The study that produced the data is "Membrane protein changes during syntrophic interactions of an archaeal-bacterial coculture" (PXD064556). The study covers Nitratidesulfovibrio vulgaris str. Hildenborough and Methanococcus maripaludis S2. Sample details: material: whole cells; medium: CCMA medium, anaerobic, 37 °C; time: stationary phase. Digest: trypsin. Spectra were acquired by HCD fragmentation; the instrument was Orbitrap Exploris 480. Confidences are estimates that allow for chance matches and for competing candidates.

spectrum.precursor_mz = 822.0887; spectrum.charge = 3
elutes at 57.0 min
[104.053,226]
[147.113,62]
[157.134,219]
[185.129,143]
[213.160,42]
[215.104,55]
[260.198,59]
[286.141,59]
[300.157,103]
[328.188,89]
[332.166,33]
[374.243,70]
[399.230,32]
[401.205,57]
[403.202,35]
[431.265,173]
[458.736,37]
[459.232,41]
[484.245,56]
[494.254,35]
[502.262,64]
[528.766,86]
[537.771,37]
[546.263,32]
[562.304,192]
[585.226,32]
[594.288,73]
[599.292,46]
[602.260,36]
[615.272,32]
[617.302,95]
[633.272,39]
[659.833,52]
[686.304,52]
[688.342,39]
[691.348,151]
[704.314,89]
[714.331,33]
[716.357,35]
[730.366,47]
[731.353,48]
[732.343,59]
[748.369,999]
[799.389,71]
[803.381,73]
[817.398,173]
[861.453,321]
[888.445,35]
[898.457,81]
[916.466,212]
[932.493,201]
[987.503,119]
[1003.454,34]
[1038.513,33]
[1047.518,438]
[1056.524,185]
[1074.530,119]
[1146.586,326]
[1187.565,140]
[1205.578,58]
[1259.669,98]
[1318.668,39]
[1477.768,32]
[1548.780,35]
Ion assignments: y1 +K 147.113, y2 +L 260.198, y3 +N 374.243, y4 +G 431.265, y5 +M 562.304, y6 +E 691.348, y7 +G 748.369, y8 +L 861.453, y9 +A 932.493, y10 +D 1047.518, y11 +V 1146.586, y12 +I 1259.669, y15 +ASM 1548.780, b2 +AL 185.129, b3 +D 300.157, b4 +T 401.205, b7 +TSD 704.314, b8 +L 817.398, b9 +V 916.466, b10 +A 987.503, b11 +S 1074.530, b12 +M 1205.578, b13 +I 1318.668, b5-H2O 484.245, b7-H2O 686.304, b8-H2O 799.389, b9-H2O 898.457, b11-H2O 1056.524, b12-H2O 1187.565, a2 157.134, int LV 213.160, int VD 215.104, int VDA 286.141, int DLV 328.188, int SMI 332.166, int ASMI 403.202, int MIVD 459.232, imm. M 104.053
Possible identities:
* ALDTTSDLVASMIVDALGEMGNLK - 0.99
Elemental formula: C104H178N26O38S2
Calculated monoisotopic mass: 2463.2237 Da
Matched intensity: 82%
Bonds covered: 20 of 23
Protein match: PBS lyase HEAT domain protein repeat-containing protein (DVU_2077, Q72AC0)
Residues: 195-218
Taxon: Nitratidesulfovibrio vulgaris
Precursor neutral mass: 2463.244 Da